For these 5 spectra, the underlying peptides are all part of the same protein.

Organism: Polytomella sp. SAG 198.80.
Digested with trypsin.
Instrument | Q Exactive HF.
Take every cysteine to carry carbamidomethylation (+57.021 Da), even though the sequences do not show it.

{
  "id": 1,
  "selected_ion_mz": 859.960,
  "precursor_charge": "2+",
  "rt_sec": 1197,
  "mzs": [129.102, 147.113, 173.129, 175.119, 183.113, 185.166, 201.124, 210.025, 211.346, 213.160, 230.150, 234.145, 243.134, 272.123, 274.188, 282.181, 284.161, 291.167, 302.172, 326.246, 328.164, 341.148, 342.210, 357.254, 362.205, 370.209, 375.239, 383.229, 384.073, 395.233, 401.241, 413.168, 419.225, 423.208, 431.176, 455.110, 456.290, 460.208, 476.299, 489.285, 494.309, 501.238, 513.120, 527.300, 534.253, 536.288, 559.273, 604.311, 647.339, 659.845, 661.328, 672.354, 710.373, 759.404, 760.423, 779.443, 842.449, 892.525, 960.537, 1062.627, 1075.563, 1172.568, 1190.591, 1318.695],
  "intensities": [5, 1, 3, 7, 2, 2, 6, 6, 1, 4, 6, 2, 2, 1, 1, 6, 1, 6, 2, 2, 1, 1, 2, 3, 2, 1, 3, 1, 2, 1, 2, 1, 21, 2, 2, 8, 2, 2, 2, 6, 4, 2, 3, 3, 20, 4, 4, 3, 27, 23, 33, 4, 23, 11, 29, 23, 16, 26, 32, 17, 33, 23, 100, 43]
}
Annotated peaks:
m/z 147.113: y1 +K
m/z 234.145: y2 +S
m/z 291.167: y3 +G
m/z 362.205: y4 +A
m/z 419.225: y5 +G
m/z 534.253: y6 +D
m/z 647.339: y7 +L
m/z 760.423: y8 +I
m/z 960.537: y10 +SI
m/z 1075.563: y11 +D
m/z 1190.591: y12 +D
m/z 1318.695: y13 +K
m/z 659.845: y13 2+
m/z 710.373: y14 2+ +T
m/z 201.124: b2 +VT
m/z 401.241: b4 +VT
m/z 129.102: y1-H2O
m/z 183.113: b2-H2O
m/z 282.181: b3-H2O
m/z 383.229: b4-H2O
m/z 173.129: a2
m/z 230.150: internal TK
m/z 284.161: internal TVT-H2O
m/z 302.172: internal TVT
m/z 431.176: internal DDSI
m/z 460.208: internal TKDD
Shortlist:
1. VTVTKDDSIILDGAGSK, near certain

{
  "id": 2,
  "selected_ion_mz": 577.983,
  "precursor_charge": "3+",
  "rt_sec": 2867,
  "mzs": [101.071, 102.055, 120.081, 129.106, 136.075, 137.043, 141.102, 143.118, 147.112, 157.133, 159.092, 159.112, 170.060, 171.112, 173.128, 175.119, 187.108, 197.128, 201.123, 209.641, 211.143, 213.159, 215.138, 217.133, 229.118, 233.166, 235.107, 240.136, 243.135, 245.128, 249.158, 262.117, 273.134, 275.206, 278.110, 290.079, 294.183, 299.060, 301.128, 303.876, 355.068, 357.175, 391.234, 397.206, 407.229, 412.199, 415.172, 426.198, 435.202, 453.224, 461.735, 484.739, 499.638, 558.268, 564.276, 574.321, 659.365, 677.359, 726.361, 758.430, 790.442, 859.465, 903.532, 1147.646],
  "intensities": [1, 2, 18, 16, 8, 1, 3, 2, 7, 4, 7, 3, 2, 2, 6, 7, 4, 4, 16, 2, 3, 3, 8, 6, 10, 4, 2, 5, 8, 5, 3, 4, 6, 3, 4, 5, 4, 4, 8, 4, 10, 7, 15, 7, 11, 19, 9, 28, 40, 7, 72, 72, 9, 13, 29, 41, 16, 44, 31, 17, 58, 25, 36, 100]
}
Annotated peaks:
m/z 147.112: y1 +K
m/z 275.206: y2 +K
m/z 564.276: y4 +CE
m/z 677.359: y5 +L
m/z 790.442: y6 +L
m/z 903.532: y7 +I
m/z 1147.646: y9 +PF
m/z 574.321: y9 2+
m/z 229.118: b2 +VE
m/z 201.123: a2
m/z 215.138: internal EL-CO
m/z 217.133: internal PF-CO
m/z 243.135: internal EL
m/z 245.128: internal PF
m/z 290.079: internal CE
m/z 357.175: internal LEN
m/z 102.055: E immonium
m/z 120.081: F immonium
Shortlist:
1. VELENPFILLCEKK, near certain

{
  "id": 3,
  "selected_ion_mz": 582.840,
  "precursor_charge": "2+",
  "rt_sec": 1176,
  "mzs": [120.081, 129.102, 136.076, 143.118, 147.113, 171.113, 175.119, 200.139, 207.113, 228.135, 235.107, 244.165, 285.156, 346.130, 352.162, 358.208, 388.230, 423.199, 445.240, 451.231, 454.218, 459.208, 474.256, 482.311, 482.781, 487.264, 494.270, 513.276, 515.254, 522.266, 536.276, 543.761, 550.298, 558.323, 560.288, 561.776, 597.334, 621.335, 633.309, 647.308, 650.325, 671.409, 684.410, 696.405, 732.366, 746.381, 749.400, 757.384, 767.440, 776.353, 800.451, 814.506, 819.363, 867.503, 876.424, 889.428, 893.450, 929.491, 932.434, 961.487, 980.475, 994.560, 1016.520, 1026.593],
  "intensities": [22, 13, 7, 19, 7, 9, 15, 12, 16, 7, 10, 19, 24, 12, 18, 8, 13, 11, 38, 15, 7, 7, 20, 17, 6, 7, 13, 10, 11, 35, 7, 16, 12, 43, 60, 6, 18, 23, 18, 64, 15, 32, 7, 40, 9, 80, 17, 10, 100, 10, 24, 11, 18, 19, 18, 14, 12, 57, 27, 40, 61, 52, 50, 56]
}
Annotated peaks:
m/z 147.113: y1 +K
m/z 482.311: y4 +HVV
m/z 597.334: y5 +D
m/z 696.405: y6 +V
m/z 767.440: y7 +A
m/z 994.560: y9 +NL
m/z 171.113: b2 +GI
m/z 285.156: b3 +N
m/z 129.102: y1-H2O
m/z 143.118: a2
Shortlist:
1. GINLAVDHVVK, near certain

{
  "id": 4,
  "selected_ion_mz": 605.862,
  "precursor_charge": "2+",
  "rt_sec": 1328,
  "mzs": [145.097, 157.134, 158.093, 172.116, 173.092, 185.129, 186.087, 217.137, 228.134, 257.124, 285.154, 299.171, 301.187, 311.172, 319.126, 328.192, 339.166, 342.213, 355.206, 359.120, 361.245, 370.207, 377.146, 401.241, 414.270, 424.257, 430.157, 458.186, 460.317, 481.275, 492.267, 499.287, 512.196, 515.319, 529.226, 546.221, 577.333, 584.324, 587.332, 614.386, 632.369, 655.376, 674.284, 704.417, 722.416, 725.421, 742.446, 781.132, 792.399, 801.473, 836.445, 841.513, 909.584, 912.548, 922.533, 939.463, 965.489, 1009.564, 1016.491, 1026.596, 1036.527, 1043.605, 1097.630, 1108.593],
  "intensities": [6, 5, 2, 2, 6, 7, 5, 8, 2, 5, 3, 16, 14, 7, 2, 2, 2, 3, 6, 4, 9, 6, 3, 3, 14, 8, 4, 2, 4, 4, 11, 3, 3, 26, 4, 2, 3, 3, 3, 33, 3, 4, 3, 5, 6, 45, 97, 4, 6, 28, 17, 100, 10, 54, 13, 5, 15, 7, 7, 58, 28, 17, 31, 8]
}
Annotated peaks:
m/z 301.187: y3 +GPK
m/z 414.270: y4 +L
m/z 515.319: y5 +T
m/z 614.386: y6 +V
m/z 742.446: y7 +Q
m/z 841.513: y8 +V
m/z 912.548: y9 +A
m/z 1026.596: y10 +N
m/z 1097.630: y11 +A
m/z 185.129: b2 +LA
m/z 299.171: b3 +N
m/z 370.207: b4 +A
m/z 725.421: y7-NH3
m/z 1009.564: y10-NH3
m/z 157.134: a2
m/z 342.213: a4
m/z 158.093: internal AN-CO
m/z 186.087: internal AN
m/z 228.134: internal VQ
m/z 257.124: internal ANA
m/z 285.154: internal NAV
Shortlist:
1. LANAVQVTLGPK, near certain

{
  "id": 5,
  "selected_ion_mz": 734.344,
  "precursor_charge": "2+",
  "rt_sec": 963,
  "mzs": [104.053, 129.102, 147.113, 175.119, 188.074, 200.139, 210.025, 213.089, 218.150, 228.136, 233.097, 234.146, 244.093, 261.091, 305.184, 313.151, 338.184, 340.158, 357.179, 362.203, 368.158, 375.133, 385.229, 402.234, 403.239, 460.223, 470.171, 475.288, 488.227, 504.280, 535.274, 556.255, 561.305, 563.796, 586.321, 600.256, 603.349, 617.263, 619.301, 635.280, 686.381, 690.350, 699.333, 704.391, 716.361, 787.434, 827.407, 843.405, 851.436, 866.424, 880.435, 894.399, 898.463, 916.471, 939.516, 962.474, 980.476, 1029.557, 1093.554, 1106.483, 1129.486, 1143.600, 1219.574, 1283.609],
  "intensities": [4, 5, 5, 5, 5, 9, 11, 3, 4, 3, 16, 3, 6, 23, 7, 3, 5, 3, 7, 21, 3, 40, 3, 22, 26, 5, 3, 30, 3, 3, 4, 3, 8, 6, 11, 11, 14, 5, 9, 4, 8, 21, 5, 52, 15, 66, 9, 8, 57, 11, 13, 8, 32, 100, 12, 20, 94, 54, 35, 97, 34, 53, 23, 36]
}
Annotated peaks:
m/z 147.113: y1 +K
m/z 218.150: y2 +A
m/z 305.184: y3 +S
m/z 362.203: y4 +G
m/z 475.288: y5 +L
m/z 603.349: y6 +Q
m/z 704.391: y7 +T
m/z 851.436: y8 +M[+15.9949]
m/z 980.476: y9 +E
m/z 1093.554: y10 +L
m/z 261.091: b2 +ME
m/z 375.133: b3 +N
m/z 488.227: b4 +L
m/z 617.263: b5 +E
m/z 1106.483: b9
m/z 129.102: y1-H2O
m/z 200.139: y2-H2O
m/z 586.321: y6-NH3
m/z 686.381: y7-H2O
m/z 787.434: y8-CH4SO
m/z 916.471: y9-CH4SO
m/z 962.474: y9-H2O
m/z 1029.557: y10-CH4SO
m/z 1143.600: y11-CH4SO
m/z 233.097: a2
m/z 460.223: a4
m/z 228.136: internal NL
m/z 244.093: internal EN
m/z 357.179: internal ENL
m/z 104.053: M immonium
Shortlist:
1. MENLEM[+15.9949]TQLGSAK, near certain

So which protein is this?
Uncharacterized protein (PPAR00522_LOCUS16354, A0A7S0V829, Polytomella parva).

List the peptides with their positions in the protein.
LANAVQVTLGPK (50-61), GINLAVDHVVK (146-156), VELENPFILLCEKK (240-253), MENLEMTQLGSAK (336-348), VTVTKDDSIILDGAGSK (350-366).

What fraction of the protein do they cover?
Covered: 67 of 409 residues = 16%.